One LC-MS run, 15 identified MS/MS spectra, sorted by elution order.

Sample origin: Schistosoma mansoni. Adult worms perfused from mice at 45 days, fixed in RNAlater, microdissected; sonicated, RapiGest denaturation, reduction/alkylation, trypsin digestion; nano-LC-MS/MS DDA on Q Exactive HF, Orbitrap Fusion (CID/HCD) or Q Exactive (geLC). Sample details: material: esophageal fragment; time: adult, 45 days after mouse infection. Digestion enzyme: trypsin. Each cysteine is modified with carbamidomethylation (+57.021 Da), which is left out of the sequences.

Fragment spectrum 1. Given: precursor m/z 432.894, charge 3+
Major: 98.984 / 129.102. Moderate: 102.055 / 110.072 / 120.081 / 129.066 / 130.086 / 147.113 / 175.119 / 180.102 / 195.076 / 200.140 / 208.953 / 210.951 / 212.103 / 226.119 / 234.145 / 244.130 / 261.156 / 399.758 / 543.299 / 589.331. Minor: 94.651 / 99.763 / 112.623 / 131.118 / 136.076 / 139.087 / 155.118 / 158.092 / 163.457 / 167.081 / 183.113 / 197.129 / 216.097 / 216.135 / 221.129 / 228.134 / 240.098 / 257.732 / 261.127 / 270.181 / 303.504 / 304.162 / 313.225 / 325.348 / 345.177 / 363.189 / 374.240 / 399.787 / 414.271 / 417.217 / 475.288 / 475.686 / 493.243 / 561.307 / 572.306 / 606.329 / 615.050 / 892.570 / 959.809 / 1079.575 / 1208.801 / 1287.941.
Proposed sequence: AKLM(+15.99)TM(+15.99)NTLNK
P(correct): 99%
Other possibilities: none close
Modifications: oxidation on M4 and oxidation on M6
Theoretical neutral mass: 1295.6577 Da
Precursor neutral mass: 1295.660 Da
Interpreted peaks:
129.102 → y1-H2O
147.113 → y1
261.156 → y2
130.086 → y1-NH3
200.140 → b2
543.299 → b5-H2O
589.331 → y5
244.130 → y2-NH3
374.240 → y3
572.306 → y5-NH3
475.288 → y4
561.307 → b5
313.225 → b3
183.113 → b2-NH3

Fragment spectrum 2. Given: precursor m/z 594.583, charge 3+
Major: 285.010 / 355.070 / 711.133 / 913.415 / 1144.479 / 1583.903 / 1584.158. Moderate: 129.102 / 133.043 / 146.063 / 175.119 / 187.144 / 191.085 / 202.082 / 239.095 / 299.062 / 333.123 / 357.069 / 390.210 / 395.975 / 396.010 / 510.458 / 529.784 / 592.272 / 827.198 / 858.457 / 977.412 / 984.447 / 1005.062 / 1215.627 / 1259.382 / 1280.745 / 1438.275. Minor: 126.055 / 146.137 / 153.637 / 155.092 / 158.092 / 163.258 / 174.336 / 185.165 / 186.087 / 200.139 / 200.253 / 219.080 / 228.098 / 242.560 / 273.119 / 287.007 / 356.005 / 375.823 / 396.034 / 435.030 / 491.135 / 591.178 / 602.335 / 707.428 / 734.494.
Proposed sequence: MSNASFCAPSHSDTNR
P(correct): 99%
Other possibilities: none close
Modifications: only the fixed ones
Theoretical neutral mass: 1780.7257 Da
Taxon: Schistosoma mansoni
Precursor neutral mass: 1780.727 Da
Interpreted peaks:
913.415 → y8
1144.479 → y10
984.447 → y9
592.272 → y5
175.119 → y1
191.085 → a2
333.123 → b3
133.043 → immonium C(cam)
390.210 → y3
158.092 → y1-NH3
273.119 → internal SNA
219.080 → b2

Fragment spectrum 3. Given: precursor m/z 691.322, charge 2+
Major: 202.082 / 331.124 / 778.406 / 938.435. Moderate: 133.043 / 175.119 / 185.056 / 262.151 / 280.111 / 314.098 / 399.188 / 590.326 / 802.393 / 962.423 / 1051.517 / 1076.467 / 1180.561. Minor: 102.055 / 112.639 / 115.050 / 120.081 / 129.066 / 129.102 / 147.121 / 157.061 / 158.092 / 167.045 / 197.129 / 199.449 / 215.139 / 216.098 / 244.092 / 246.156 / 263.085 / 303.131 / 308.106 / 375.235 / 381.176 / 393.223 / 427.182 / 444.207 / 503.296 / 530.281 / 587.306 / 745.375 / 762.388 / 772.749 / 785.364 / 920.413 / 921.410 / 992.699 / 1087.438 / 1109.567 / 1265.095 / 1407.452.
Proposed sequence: SNEICSTSQISR
P(correct): 99%
Other possibilities: none close
Modifications: only the fixed ones
Theoretical neutral mass: 1380.6303 Da
Taxon: Schistosoma mansoni
Precursor neutral mass: 1380.629 Da
Interpreted peaks:
938.435 → y8
778.406 → y7
331.124 → b3
202.082 → b2
1051.517 → y9
314.098 → b3-NH3
590.326 → y5
185.056 → b2-NH3
175.119 → y1
262.151 → y2
1180.561 → y10
133.043 → immonium C(cam)
102.055 → immonium E
921.410 → y8-NH3
375.235 → y3
303.131 → a3
244.092 → internal NE
427.182 → b4-NH3
503.296 → y4
216.098 → internal SQ
444.207 → b4
158.092 → y1-NH3

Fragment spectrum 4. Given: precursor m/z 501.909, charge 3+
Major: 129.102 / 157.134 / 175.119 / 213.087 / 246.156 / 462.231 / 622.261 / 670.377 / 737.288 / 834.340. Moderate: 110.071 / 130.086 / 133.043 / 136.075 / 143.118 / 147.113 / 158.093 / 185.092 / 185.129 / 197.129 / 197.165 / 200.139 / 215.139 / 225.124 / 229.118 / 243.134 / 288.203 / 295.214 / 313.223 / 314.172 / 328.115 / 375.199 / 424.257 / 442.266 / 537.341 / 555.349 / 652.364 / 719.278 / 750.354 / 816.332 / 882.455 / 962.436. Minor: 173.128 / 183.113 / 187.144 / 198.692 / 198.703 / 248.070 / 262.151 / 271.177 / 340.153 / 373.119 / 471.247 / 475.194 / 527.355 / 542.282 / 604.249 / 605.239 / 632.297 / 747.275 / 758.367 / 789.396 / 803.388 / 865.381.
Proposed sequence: KALELDPDCSEAR
P(correct): 99%
Other possibilities: none close
Modifications: only the fixed ones
Theoretical neutral mass: 1502.7035 Da
Taxon: Schistosoma mansoni
Precursor neutral mass: 1502.705 Da
Interpreted peaks:
622.261 → y5
670.377 → b6
737.288 → y6
834.340 → y7
213.087 → internal DP
462.231 → y4
246.156 → y2
175.119 → y1
157.134 → internal AL-CO
555.349 → b5
442.266 → b4
375.199 → y3
133.043 → immonium C(cam)
215.139 → internal LE-CO
243.134 → internal LE
185.092 → internal DP-CO
816.332 → y7-H2O
185.129 → internal AL
313.223 → b3
424.257 → b4-H2O
719.278 → y6-H2O
158.093 → y1-NH3
537.341 → b5-H2O
314.172 → internal ALE
652.364 → b6-H2O
200.139 → b2
229.118 → internal LD
882.455 → b8
295.214 → b3-H2O
328.115 → internal DPD
225.124 → internal LE-H2O
605.239 → y5-NH3
527.355 → a5
471.247 → internal LELD
373.119 → internal PDC
183.113 → b2-NH3
604.249 → y5-H2O
248.070 → internal CS

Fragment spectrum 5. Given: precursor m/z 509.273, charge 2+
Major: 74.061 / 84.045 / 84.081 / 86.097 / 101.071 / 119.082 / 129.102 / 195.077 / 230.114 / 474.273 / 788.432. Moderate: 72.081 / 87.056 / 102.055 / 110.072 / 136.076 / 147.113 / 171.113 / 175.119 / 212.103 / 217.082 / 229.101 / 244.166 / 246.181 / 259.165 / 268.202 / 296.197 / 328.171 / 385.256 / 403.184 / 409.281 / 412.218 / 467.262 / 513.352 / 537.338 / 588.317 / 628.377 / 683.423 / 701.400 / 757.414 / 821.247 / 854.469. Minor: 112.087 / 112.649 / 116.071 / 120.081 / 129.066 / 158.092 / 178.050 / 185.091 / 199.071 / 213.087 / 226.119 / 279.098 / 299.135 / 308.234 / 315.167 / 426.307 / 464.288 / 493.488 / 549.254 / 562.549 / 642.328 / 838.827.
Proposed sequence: TQSLNPMVK
P(correct): 99%
Other possibilities: none close
Modifications: none
Theoretical neutral mass: 1016.5325 Da
Taxon: Schistosoma mansoni
Precursor neutral mass: 1016.531 Da
Interpreted peaks:
74.061 → a1
788.432 → y7
474.273 → y4
86.097 → immonium L/I
84.045 → immonium Q-NH3
129.102 → y1-H2O
84.081 → immonium K-NH3
230.114 → b2
101.071 → immonium Q
72.081 → immonium V
87.056 → immonium N
147.113 → y1
588.317 → y5
328.171 → internal PMV
212.103 → b2-H2O
229.101 → internal PM
246.181 → y2
701.400 → y6
412.218 → b4-H2O
213.087 → b2-NH3
315.167 → internal SLN
299.135 → b3-H2O

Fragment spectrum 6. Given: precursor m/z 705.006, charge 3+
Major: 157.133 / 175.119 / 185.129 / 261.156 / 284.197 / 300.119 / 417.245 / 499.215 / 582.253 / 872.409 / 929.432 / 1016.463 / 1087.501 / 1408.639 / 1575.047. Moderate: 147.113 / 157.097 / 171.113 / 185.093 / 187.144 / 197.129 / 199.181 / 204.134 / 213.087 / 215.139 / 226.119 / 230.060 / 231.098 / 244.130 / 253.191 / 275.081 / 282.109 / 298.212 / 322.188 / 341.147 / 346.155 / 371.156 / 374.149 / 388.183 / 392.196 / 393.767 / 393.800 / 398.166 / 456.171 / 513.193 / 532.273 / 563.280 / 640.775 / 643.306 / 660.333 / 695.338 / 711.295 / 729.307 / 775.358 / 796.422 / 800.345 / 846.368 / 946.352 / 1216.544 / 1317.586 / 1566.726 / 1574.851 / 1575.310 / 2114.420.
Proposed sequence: IAIPSDAQTEASGPDQDGVNK
P(correct): 99%
Other possibilities: none close
Modifications: none
Theoretical neutral mass: 2111.9971 Da
Taxon: Schistosoma mansoni
Precursor neutral mass: 2111.996 Da
Interpreted peaks:
185.129 → b2
929.432 → y9
872.409 → y8
417.245 → y4
157.133 → a2
1016.463 → y10
499.215 → internal PSDAQ
261.156 → y2
1087.501 → y11
300.119 → internal PSD
532.273 → y5
775.358 → y7
660.333 → y6
371.156 → internal PSDA
643.306 → y6-NH3
298.212 → b3
147.113 → y1
1216.544 → y12
185.093 → internal PS
213.087 → internal PD
1317.586 → y13
388.183 → y7++
231.098 → internal TE
341.147 → internal PDQ
796.422 → b8
282.109 → internal PSD-H2O
244.130 → y2-NH3
456.171 → internal PDQD
157.097 → internal GV
513.193 → internal PDQDG
398.166 → internal GPDQ

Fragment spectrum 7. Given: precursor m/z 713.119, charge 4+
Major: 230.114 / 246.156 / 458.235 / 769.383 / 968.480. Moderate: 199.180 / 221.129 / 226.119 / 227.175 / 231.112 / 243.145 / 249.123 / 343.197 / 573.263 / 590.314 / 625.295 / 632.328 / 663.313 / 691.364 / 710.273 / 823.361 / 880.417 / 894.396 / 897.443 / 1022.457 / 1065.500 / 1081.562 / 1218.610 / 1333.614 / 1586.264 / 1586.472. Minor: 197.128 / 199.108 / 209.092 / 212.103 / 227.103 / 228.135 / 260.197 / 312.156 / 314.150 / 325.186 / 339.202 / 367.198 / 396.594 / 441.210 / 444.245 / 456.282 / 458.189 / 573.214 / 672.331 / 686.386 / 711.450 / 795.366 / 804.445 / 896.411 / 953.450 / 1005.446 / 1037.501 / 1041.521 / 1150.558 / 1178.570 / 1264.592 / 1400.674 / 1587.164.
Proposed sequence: FTTQLIINKPTSGDNHIAQPVDPDAR isolated at M+1
P(correct): 90%
Other possibilities: none close
Modifications: none
Theoretical neutral mass: 2847.4515 Da
Precursor neutral mass: 2848.447 Da (M+1 peak)
Interpreted peaks:
458.235 → y4
769.383 → y7
246.156 → y2
968.480 → y9
230.114 → internal TQ
221.129 → a2
1081.562 → y10
343.197 → internal TQL
249.123 → b2
226.119 → internal QP
897.443 → y8
243.145 → internal NK
199.180 → internal LI-CO
231.112 → b2-H2O
227.175 → internal LI
573.263 → y5
880.417 → y8-NH3
456.282 → internal TQLI
312.156 → internal PVD
444.245 → internal TTQL
212.103 → internal TQ-H2O
672.331 → y6
197.128 → internal PV
458.189 → internal PTSGD
441.210 → y4-NH3
228.135 → internal IN
199.108 → internal PT
686.386 → b6-H2O
325.186 → internal QPV

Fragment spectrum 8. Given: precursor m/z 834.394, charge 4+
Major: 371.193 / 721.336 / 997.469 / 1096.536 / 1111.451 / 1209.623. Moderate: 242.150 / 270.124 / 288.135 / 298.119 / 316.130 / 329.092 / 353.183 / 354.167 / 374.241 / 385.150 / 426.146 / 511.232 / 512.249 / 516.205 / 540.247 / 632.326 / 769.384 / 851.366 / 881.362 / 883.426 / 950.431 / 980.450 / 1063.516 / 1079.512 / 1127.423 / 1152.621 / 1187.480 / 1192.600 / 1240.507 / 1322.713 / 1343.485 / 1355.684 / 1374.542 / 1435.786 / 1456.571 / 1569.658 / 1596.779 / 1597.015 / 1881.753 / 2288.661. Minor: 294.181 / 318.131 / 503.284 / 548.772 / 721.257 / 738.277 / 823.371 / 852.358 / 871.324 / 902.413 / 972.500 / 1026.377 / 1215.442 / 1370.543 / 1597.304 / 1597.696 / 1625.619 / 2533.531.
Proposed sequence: QLEWSETTDDADHDQQLILVNNHEENIK
P(correct): 90%
Other possibilities: none close
Modifications: none
Theoretical neutral mass: 3333.5386 Da
Taxon: Schistosoma mansoni
Precursor neutral mass: 3333.547 Da
Interpreted peaks:
1209.623 → y10
997.469 → y8
1096.536 → y9
371.193 → b3
242.150 → b2
1322.713 → y11
769.384 → y6
883.426 → y7
1881.753 → b16-H2O
540.247 → b4-NH3
1192.600 → y10-NH3
980.450 → y8-NH3
354.167 → b3-NH3
298.119 → internal EW-H2O
632.326 → y5
1435.786 → y12
374.241 → y3
353.183 → b3-H2O
288.135 → internal EW-CO
1374.542 → b12-NH3
316.130 → internal EW
1079.512 → y9-NH3
1187.480 → b10-H2O
503.284 → y4
548.772 → y9++
972.500 → y16++
318.131 → internal SET

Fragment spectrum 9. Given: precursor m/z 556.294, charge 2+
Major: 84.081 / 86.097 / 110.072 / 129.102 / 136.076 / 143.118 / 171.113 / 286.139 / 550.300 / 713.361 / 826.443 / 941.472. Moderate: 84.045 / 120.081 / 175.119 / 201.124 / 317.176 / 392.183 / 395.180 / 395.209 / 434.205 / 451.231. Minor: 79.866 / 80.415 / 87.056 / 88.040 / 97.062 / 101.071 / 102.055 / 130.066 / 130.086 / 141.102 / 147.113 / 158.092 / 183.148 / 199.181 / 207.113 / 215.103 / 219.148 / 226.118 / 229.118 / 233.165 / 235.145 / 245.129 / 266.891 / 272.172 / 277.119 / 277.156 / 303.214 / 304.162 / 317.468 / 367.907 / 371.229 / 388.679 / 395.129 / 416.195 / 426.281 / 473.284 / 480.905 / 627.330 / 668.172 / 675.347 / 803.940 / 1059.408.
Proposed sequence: AVDLYVFER
P(correct): 99%
Other possibilities: none close
Modifications: none
Theoretical neutral mass: 1110.5710 Da
Taxon: Schistosoma mansoni
Precursor neutral mass: 1110.573 Da
Interpreted peaks:
941.472 → y7
86.097 → immonium L/I
143.118 → a2
713.361 → y5
550.300 → y4
286.139 → b3
826.443 → y6
136.076 → immonium Y
171.113 → b2
175.119 → y1
451.231 → y3
120.081 → immonium F
201.124 → internal DL-CO
84.045 → immonium E-H2O
434.205 → y3-NH3
392.183 → internal DLY
229.118 → internal DL
277.119 → internal FE
304.162 → y2
102.055 → immonium E
88.040 → immonium D
158.092 → y1-NH3
277.156 → internal LY
215.103 → internal VD

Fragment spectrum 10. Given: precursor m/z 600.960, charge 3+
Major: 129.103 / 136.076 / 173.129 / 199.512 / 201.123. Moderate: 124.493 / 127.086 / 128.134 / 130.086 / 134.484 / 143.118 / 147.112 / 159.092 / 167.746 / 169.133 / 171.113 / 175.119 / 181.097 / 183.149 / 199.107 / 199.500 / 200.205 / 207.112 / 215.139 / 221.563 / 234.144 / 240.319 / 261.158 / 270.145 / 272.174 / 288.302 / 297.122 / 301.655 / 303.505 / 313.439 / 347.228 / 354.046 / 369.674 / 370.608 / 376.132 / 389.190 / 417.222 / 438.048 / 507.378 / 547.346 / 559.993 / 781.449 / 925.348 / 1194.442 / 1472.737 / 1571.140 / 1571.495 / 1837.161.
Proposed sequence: SIYPTNNDDSFSLLSK
P(correct): 90%
Other possibilities: none close
Modifications: none
Theoretical neutral mass: 1799.8578 Da
Taxon: Schistosoma mansoni
Precursor neutral mass: 1799.858 Da
Interpreted peaks:
136.076 → immonium Y
173.129 → a2
129.103 → y1-H2O
201.123 → b2
234.144 → y2
547.346 → y5
147.112 → y1
781.449 → y7
199.107 → internal PT
347.228 → y3
181.097 → internal PT-H2O
130.086 → y1-NH3
171.113 → internal PT-CO

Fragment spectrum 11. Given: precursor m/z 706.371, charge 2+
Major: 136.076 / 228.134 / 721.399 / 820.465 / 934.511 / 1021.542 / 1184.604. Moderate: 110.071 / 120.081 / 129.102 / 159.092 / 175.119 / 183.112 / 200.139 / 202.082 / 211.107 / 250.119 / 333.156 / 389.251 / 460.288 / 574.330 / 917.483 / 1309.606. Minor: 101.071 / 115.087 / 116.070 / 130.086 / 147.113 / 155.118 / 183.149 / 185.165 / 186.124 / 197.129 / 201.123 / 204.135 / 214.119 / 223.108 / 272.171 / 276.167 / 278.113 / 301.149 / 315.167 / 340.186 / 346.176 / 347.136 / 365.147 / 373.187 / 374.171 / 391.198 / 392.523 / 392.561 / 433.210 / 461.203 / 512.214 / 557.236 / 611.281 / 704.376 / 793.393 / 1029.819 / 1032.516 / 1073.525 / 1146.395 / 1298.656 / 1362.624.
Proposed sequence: LNYSNVFNALTR
P(correct): 99%
Other possibilities: none close
Modifications: none
Theoretical neutral mass: 1410.7256 Da
Taxon: Schistosoma mansoni
Precursor neutral mass: 1410.727 Da
Interpreted peaks:
721.399 → y6
1021.542 → y9
1184.604 → y10
228.134 → b2
934.511 → y8
136.076 → immonium Y
820.465 → y7
574.330 → y5
120.081 → immonium F
175.119 → y1
211.107 → b2-NH3
200.139 → a2
460.288 → y4
250.119 → internal NY-CO
389.251 → y3
917.483 → y8-NH3
333.156 → internal FNA
202.082 → internal SN
186.124 → internal NV-CO
365.147 → internal NYS
391.198 → b3
214.119 → internal NV
347.136 → internal NYS-H2O
276.167 → y2
1298.656 → y11
461.203 → b4-NH3
278.113 → internal NY
301.149 → internal SNV
374.171 → b3-NH3
373.187 → b3-H2O
704.376 → y6-NH3

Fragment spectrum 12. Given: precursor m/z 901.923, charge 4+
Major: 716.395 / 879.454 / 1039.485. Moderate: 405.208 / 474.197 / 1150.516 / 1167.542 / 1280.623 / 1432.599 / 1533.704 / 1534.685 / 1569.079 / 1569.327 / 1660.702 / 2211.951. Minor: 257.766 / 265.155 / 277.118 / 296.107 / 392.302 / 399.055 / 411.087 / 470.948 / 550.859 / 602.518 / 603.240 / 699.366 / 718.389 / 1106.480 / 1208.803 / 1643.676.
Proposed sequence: (-17.03)-QQSFESYLHDVDLDHTGANAIIQCYPLTTER
P(correct): 90%
Other possibilities: none close
Modifications: cyclisation to pyroglutamate on the N-terminus
Theoretical neutral mass: 3603.6576 Da
Taxon: Schistosoma mansoni
Precursor neutral mass: 3603.663 Da
Interpreted peaks:
716.395 → y6
1039.485 → y8
879.454 → y7
1167.542 → y9
2211.951 → b20
1280.623 → y10
1150.516 → y9-NH3
1432.599 → b12
1660.702 → b14
474.197 → b4
405.208 → y3
1643.676 → b14-NH3
1106.480 → b20++
699.366 → y6-NH3
603.240 → b5
277.118 → internal FE

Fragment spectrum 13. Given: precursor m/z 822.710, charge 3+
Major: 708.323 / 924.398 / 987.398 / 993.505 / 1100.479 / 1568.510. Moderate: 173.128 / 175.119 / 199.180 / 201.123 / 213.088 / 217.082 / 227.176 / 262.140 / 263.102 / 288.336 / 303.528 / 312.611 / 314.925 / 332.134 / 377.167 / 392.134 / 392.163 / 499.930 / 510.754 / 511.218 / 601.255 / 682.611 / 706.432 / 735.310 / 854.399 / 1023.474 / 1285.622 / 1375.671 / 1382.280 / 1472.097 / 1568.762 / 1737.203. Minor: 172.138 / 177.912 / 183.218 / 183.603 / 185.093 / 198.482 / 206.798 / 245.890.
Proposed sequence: MAHNFVDGDLIETVTDLSMDDK
P(correct): 90%
Other possibilities: none close
Modifications: none
Theoretical neutral mass: 2465.1090 Da
Taxon: Schistosoma mansoni
Precursor neutral mass: 2465.108 Da
Interpreted peaks:
987.398 → b9
1100.479 → b10
924.398 → y8
708.323 → y6
1023.474 → y9
262.140 → y2
601.255 → b5
377.167 → y3

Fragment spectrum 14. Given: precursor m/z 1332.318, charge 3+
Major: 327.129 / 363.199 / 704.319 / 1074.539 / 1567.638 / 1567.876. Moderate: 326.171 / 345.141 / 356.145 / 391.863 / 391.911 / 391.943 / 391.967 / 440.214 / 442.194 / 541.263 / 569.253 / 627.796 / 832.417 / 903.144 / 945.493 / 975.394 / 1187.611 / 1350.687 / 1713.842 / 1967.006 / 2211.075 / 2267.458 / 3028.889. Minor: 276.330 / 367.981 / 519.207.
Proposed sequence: DQTIELTWEQPTDQVSASGPVTNFYIELKPEDSTR
P(correct): 90%
Other possibilities: none close
Modifications: none
Theoretical neutral mass: 3993.9120 Da
Precursor neutral mass: 3993.932 Da
Interpreted peaks:
704.319 → y6
327.129 → b3-H2O
1074.539 → y9
363.199 → y3
345.141 → b3
832.417 → y7
2211.075 → y20
945.493 → y8
440.214 → b4-H2O
1187.611 → y10
1350.687 → y11
442.194 → internal QPTD
569.253 → b5-H2O
541.263 → internal PTDQV

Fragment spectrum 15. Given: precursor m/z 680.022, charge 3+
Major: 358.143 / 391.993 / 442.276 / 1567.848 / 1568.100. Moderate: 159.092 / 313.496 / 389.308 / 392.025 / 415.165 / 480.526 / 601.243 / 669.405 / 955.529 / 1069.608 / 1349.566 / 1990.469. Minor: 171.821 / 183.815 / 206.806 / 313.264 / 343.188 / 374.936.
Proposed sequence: (-17.03)-QVM(+15.99)GWIQQLTGQNIPLGR
P(correct): 90%
Other possibilities: none close
Modifications: cyclisation to pyroglutamate on the N-terminus and oxidation on M3
Theoretical neutral mass: 2037.0466 Da
Taxon: Schistosoma mansoni
Precursor neutral mass: 2037.044 Da
Interpreted peaks:
442.276 → y4
358.143 → b3
955.529 → y9
415.165 → b4
601.243 → b5
669.405 → y6
159.092 → immonium W